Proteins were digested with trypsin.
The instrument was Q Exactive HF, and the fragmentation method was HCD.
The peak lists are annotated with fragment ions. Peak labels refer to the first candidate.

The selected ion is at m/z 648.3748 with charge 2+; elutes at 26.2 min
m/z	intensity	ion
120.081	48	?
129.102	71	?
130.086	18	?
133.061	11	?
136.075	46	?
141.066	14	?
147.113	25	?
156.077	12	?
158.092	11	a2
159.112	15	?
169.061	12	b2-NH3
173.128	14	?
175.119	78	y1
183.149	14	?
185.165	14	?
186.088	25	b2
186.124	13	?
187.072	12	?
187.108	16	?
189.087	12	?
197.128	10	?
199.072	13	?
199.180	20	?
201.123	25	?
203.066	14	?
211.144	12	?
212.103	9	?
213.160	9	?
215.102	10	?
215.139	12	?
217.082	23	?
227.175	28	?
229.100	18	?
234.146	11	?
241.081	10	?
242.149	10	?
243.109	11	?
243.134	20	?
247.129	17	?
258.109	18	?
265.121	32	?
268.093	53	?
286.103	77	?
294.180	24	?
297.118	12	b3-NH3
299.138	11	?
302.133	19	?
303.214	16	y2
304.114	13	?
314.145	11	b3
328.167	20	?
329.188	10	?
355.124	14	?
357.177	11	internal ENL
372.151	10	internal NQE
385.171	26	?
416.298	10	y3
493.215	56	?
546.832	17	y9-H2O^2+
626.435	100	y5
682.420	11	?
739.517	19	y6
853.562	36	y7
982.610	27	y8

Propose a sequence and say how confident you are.
1) ANQENLPILKR	0.99

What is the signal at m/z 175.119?
m/z 175.119: y1, the last residue (R), charge 1+.